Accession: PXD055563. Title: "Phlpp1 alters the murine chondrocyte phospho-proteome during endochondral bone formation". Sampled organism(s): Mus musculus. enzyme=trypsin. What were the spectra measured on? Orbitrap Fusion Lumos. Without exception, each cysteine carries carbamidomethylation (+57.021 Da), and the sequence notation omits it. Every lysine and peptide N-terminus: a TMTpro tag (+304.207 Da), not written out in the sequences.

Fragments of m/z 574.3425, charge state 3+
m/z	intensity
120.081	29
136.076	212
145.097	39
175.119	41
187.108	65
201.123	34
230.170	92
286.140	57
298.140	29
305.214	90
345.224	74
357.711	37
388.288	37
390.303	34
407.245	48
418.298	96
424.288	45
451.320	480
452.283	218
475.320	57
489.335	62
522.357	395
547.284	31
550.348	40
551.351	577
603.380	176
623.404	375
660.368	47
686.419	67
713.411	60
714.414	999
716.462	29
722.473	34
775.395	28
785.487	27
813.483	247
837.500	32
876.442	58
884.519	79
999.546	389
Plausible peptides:
* FVYVADVTAK - almost certain
Modified residues: only the fixed ones; Calculated monoisotopic mass: 1720.0057 Da; Share of listed intensity explained: 79%; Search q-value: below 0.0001; Protein match: Serum paraoxonase/lactonase 3 (Pon3, Q62087); Residues whose order the peaks leave open: none
Marked peaks:
imm(F)	120.081
imm(Y)	136.076
int. VT	201.123
int. VAD	286.140
intact tag	305.214
a1	424.288
y1	451.320
b1	452.283
y2	522.357
b2	551.351
y3	623.404
a3	686.419
b3	714.414
y4	722.473
a4	785.487
b4	813.483
y5	837.500
b5	884.519
b6	999.546
Another precursor seems to contribute: IANLQTDLSDGLR, charge 3, m/z 573.99; its peaks: y1 175.119, y3 345.224, b2 489.335, y5 547.284, b3 603.380, y6 660.368, b4 716.462, y7 775.395, y8 876.442